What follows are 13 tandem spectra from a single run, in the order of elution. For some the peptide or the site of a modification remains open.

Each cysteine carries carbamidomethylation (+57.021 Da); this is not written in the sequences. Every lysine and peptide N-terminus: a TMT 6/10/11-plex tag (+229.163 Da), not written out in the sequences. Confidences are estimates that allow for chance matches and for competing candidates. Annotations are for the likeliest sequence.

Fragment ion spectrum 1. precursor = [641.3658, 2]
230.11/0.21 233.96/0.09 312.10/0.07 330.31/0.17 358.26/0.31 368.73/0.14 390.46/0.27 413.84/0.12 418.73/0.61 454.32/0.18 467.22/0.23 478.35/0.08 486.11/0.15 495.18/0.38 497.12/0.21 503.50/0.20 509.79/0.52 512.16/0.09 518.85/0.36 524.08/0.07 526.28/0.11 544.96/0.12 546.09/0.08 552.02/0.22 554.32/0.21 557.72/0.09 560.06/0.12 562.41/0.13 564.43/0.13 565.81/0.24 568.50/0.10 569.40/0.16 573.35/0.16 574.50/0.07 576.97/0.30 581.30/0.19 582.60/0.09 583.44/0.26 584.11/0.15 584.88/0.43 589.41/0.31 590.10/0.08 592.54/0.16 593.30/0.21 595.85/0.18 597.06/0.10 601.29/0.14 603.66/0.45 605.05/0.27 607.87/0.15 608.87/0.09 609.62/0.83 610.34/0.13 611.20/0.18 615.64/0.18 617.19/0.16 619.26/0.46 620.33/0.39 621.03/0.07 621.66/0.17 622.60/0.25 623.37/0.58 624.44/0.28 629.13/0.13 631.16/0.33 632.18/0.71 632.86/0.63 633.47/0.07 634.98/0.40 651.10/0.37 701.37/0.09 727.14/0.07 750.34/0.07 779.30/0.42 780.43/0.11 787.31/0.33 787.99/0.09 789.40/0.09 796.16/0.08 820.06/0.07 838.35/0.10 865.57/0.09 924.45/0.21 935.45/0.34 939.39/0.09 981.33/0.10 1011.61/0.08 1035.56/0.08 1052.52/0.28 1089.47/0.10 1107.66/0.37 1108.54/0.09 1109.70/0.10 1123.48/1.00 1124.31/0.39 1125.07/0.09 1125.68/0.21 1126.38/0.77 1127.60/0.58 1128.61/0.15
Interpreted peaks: no ion series assigned
Best match: no reliable match

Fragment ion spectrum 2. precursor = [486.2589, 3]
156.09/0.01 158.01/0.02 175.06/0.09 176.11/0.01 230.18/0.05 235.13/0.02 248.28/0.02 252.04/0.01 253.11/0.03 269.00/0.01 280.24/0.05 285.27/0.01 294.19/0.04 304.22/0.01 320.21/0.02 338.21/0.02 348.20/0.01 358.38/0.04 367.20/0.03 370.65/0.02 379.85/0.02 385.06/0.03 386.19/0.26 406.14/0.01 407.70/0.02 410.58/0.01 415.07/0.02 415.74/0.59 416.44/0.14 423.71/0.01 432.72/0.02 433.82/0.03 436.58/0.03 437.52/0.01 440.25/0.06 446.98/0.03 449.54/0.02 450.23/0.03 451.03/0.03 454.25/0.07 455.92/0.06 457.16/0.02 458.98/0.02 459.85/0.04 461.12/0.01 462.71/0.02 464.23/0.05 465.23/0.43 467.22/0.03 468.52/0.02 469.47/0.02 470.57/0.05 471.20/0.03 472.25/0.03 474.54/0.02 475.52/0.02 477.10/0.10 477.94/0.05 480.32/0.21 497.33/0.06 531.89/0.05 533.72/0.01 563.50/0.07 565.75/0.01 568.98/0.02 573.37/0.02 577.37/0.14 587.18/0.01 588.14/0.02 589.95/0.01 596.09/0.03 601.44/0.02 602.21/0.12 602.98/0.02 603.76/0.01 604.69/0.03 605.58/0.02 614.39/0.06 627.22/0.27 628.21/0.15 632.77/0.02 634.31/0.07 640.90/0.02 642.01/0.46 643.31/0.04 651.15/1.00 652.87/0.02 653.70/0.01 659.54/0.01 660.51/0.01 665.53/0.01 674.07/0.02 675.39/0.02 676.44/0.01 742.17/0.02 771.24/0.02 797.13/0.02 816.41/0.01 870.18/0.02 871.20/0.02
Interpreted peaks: 175.06 y1 | 464.23 y3 | 627.22 y4 | 415.74 b3^2 | 497.33 b4^2 | 577.37 b5^2 | 642.01 b6^2 | 480.32 precursor-H2O^3 | 628.21 y4 iso1
Best match: KQDYCER (fairly high)

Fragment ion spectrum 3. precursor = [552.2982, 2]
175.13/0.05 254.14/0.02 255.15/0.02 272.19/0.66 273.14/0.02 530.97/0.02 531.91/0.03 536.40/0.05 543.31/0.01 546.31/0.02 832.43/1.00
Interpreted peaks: 175.13 y1 | 272.19 y2 | 832.43 b6 | 254.14 y2-H2O
Best match: SAETVDPR (medium)

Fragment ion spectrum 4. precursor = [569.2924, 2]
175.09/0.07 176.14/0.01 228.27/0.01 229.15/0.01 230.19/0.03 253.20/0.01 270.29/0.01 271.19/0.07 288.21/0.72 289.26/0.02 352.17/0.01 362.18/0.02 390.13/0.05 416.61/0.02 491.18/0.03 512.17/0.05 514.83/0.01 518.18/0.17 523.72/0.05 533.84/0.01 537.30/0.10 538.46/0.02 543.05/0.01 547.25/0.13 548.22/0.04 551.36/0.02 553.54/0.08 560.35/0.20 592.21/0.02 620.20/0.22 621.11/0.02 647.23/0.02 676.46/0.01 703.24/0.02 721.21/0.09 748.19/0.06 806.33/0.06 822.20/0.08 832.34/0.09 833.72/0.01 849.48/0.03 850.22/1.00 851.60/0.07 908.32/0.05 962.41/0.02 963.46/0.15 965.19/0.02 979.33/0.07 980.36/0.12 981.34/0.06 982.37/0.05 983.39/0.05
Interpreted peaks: 175.09 y1 | 518.18 y4 | 647.23 y5 | 748.19 y6 | 390.13 b1 | 491.18 b2 | 620.20 b3 | 963.46 b6 | 362.18 a1 | 560.35 precursor-H2O^2 | 621.11 b3 iso1
Best match: CTELETR (very low)

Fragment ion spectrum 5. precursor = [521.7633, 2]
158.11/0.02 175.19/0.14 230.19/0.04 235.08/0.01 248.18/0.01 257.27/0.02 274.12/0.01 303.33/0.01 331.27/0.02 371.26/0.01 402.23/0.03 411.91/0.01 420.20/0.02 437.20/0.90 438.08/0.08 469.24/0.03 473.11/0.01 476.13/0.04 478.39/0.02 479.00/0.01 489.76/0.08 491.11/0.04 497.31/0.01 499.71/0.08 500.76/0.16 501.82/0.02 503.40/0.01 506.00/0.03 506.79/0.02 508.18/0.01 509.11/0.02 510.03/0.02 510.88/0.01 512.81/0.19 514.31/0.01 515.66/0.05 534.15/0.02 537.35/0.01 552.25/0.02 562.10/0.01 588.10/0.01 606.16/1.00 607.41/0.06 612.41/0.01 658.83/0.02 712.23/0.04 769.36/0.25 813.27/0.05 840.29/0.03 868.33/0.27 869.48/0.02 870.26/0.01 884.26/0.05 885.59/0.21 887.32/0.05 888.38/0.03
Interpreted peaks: no ion series assigned
Best match: not identified

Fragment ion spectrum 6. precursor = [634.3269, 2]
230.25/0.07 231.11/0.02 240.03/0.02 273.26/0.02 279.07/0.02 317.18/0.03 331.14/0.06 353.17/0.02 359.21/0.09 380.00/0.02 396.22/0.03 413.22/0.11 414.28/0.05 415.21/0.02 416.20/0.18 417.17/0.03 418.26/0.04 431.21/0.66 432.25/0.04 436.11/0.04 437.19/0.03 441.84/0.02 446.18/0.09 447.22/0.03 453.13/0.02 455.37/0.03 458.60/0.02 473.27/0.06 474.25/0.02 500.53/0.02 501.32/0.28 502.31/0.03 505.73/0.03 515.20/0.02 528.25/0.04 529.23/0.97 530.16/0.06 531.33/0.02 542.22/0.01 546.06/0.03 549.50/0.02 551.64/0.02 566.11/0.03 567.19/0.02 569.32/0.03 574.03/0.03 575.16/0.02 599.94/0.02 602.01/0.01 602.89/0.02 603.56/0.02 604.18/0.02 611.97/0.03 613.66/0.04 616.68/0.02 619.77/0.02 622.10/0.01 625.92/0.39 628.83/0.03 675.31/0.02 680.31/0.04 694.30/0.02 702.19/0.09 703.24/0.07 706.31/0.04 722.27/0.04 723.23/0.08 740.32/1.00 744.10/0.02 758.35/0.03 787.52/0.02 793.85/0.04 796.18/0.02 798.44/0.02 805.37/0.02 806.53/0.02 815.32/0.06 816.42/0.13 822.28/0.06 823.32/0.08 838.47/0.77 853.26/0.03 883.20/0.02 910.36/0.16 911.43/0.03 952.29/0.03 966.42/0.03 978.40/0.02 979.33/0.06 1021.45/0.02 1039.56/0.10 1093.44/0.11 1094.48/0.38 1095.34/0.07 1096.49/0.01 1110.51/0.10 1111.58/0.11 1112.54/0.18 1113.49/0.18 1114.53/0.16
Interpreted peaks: 566.11 y4 | 694.30 y5 | 822.28 y6 | 317.18 b1 | 446.18 b2 | 702.19 b4 | 815.32 b5 | 978.40 b6 | 1093.44 b7 | 436.11 y3-NH3 | 418.26 a2 | 447.22 b2 iso1
Best match: SEQQLYDR (fairly high)

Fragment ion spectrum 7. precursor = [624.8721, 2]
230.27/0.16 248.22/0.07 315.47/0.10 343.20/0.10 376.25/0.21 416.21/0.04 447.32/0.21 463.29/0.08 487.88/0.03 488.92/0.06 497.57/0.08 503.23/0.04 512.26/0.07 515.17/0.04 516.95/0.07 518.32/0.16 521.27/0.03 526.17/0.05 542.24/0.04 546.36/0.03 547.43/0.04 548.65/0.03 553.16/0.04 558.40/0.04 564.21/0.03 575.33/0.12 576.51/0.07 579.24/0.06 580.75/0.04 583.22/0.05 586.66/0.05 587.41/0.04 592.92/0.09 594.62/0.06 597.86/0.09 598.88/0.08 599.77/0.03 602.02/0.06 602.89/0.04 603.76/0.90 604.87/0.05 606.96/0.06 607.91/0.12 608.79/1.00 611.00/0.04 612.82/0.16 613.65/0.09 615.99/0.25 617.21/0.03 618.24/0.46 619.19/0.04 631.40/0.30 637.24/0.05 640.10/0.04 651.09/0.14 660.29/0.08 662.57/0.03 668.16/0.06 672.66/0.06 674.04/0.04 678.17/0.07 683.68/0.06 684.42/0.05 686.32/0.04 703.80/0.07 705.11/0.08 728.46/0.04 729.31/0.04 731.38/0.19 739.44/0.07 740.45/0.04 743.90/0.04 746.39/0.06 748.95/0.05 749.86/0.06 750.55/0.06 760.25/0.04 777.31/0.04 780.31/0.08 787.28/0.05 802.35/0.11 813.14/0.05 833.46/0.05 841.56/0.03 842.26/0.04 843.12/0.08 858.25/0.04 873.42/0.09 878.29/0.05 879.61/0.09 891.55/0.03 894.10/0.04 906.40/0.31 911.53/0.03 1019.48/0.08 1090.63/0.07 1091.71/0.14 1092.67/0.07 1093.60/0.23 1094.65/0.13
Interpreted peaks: 376.25 y1 | 447.32 y2 | 518.32 y3 | 631.40 y4 | 746.39 y5 | 906.40 y6 | 343.20 b1 | 503.23 b2 | 618.24 b3 | 731.38 b4 | 802.35 b5 | 873.42 b6 | 728.46 y5-H2O | 615.99 precursor-H2O^2 | 619.19 b3 iso1
Best match: ICDIAAK (fairly high)

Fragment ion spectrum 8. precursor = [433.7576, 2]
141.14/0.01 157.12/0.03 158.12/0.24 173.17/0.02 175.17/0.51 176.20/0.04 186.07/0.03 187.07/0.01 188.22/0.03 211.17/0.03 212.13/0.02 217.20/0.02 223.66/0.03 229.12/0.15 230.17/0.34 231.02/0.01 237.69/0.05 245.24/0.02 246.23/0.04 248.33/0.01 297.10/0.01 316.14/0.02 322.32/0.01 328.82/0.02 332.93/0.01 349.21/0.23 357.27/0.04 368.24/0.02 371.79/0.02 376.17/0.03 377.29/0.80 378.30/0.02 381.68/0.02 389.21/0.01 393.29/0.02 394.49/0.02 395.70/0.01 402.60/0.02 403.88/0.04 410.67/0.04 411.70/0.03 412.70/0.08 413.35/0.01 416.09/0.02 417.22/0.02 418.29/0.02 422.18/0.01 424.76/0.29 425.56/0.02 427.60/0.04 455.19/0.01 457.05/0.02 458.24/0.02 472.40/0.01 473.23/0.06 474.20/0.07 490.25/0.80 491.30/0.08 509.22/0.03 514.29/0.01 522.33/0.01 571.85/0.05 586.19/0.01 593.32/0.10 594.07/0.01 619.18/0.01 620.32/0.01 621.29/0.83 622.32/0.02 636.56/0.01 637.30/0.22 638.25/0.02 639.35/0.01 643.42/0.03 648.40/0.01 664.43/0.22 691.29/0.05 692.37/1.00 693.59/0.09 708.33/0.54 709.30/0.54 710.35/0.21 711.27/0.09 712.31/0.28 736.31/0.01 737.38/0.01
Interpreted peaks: no ion series assigned
Best match: not identified

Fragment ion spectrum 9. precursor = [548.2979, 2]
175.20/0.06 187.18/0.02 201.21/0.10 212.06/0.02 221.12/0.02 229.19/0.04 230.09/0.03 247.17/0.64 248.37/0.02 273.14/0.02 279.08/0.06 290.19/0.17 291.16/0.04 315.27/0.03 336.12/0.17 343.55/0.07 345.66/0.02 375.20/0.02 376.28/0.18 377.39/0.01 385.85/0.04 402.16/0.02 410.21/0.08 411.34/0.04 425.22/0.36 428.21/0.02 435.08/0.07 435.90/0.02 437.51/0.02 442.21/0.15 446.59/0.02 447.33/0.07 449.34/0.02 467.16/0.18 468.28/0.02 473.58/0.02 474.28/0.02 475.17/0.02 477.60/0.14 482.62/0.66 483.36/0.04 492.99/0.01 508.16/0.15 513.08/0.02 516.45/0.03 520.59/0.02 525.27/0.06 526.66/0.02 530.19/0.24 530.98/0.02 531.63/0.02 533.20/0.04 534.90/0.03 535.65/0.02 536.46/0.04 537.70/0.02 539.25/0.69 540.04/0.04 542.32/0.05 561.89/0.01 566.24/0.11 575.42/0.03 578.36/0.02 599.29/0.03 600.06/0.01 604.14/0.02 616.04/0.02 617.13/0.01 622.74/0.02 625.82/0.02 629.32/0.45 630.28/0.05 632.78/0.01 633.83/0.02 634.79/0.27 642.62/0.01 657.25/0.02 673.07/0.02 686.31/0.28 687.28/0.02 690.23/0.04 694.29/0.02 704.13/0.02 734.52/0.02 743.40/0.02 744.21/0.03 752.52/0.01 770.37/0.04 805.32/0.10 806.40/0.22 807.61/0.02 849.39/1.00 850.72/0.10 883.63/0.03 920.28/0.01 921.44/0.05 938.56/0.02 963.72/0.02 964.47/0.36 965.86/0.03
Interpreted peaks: 247.17 y2 | 410.21 y3 | 467.16 y4 | 566.24 y5 | 530.19 b3 | 629.32 b4 | 686.31 b5 | 849.39 b6 | 964.47 b7 | 539.25 precursor-H2O^2 | 468.28 y4 iso1 | 630.28 b4 iso1 | 687.28 b5 iso1
Best match: ATQVGYDI (fairly high)

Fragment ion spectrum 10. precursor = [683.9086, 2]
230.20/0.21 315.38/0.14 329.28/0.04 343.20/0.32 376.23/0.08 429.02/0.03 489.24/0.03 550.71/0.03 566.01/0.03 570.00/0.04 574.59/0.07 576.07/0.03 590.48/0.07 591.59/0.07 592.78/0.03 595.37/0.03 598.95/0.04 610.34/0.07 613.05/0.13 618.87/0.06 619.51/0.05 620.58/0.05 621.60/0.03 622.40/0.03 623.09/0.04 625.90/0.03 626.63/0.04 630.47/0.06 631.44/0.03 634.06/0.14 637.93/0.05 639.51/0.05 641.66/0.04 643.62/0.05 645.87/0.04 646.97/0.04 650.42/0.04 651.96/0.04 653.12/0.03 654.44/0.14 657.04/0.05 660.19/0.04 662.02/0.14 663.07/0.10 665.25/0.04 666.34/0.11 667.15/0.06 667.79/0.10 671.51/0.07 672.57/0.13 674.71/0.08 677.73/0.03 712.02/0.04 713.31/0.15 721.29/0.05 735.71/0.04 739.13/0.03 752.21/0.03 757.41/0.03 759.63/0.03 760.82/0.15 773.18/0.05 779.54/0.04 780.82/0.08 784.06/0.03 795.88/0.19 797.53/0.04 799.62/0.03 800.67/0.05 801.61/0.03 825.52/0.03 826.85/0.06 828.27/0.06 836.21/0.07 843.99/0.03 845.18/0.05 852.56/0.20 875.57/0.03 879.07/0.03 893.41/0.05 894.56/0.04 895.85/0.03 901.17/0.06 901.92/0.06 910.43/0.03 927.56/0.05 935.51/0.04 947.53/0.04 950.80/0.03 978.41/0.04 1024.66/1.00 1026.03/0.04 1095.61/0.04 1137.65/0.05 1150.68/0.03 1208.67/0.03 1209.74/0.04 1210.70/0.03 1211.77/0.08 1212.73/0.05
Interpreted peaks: 713.31 y6 | 927.56 y8 | 1024.66 y9 | 343.20 b1 | 654.44 b4 | 935.51 b7 | 1095.61 b8 | 910.43 y8-NH3 | 315.38 a1 | 674.71 precursor-H2O^2
Best match: LPTIPLACPR (medium)

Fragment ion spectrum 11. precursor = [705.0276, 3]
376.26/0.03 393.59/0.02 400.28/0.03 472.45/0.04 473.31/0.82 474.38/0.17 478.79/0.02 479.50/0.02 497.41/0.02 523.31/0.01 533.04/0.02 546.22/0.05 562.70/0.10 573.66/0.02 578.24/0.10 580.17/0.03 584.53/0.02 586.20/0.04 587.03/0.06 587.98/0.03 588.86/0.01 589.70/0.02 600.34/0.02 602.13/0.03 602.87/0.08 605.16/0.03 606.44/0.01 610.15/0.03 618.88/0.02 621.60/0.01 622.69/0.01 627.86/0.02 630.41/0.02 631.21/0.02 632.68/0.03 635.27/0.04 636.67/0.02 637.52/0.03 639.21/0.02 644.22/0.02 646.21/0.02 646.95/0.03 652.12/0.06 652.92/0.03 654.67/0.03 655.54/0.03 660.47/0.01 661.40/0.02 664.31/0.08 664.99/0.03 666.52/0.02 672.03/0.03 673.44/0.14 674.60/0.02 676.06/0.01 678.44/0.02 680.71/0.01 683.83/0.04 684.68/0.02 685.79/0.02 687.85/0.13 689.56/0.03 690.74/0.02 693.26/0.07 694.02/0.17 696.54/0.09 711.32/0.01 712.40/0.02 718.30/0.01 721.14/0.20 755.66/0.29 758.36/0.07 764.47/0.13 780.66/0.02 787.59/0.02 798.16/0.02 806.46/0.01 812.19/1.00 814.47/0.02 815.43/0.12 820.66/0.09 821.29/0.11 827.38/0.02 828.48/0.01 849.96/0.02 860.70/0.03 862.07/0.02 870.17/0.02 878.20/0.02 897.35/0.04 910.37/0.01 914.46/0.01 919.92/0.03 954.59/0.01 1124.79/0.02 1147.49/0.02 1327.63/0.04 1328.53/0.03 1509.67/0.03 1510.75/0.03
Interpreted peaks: no ion series assigned
Best match: unassigned

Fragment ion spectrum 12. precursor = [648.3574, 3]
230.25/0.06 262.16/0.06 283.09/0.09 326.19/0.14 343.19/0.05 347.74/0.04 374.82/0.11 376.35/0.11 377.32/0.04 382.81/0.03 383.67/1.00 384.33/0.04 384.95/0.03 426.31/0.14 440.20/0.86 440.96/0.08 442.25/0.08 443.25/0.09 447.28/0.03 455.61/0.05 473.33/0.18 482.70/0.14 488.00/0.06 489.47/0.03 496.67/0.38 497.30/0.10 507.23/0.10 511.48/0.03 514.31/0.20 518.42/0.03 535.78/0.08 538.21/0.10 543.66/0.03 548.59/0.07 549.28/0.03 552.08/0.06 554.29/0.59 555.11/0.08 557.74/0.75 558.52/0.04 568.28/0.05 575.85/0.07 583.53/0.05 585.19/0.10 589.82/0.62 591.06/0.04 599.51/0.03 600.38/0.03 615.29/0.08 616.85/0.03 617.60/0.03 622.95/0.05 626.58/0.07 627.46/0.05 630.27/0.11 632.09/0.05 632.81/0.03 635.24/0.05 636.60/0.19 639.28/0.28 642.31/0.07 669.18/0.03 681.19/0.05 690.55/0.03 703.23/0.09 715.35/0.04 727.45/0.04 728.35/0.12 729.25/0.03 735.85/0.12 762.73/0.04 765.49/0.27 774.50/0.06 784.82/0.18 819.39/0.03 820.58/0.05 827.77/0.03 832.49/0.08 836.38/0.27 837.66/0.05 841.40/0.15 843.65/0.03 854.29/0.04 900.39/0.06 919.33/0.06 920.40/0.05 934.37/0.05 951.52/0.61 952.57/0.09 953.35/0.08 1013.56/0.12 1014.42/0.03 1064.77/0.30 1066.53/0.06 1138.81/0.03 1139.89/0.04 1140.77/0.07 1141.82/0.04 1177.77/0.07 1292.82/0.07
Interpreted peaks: no ion series assigned
Best match: no reliable match

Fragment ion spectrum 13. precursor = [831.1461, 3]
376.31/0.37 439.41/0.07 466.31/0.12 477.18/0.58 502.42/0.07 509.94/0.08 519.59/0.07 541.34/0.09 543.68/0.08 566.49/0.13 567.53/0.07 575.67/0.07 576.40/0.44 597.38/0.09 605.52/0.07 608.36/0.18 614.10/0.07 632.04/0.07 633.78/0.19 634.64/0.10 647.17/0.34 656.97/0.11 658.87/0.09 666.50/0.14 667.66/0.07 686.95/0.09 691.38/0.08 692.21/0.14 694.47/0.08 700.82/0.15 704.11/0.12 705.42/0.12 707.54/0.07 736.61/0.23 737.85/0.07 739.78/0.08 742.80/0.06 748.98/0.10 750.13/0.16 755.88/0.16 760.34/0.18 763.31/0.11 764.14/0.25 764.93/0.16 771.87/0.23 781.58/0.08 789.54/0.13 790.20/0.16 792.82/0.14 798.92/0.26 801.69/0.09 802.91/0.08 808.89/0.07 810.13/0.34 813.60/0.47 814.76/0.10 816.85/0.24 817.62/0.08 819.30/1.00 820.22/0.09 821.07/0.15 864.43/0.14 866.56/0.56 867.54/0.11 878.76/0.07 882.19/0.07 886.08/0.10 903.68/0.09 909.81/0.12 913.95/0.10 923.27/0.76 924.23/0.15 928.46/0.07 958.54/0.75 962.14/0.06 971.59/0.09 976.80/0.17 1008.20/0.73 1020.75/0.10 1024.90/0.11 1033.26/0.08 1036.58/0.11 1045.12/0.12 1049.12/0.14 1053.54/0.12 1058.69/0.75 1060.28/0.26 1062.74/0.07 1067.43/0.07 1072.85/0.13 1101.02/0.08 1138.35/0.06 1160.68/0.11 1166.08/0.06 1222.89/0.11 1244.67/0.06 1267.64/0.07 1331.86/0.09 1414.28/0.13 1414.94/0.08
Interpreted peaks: 376.31 y1 | 477.18 y2 | 576.40 y3 | 647.17 y4 | 760.34 y5 | 1160.68 y9 | 705.42 b5 | 819.30 b6 | 1060.28 b9 | 566.49 b10^2 | 666.50 b12^2 | 810.13 b15^2 | 866.56 b16^2 | 923.27 b17^2 | 958.54 b18^2 | 1008.20 b19^2 | 1058.69 b20^2 | 820.22 b6 iso1
Best match: MTATANGAIATVSAEILAVTK (high)

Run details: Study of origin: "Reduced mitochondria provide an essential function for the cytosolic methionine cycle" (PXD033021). The sample derives from Paratrimastix pyriformis. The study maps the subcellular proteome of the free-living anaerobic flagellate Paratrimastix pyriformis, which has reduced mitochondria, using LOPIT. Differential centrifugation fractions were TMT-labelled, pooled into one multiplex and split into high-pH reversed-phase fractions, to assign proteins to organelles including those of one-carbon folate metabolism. Sample conditions: material: cells; tmt channels: differential centrifugation subcellular fractions (LOPIT). Digest: trypsin. Acquisition details: instrument Orbitrap Fusion, fragmentation CID. MS2 resolution: low (0.5 m/z tolerance).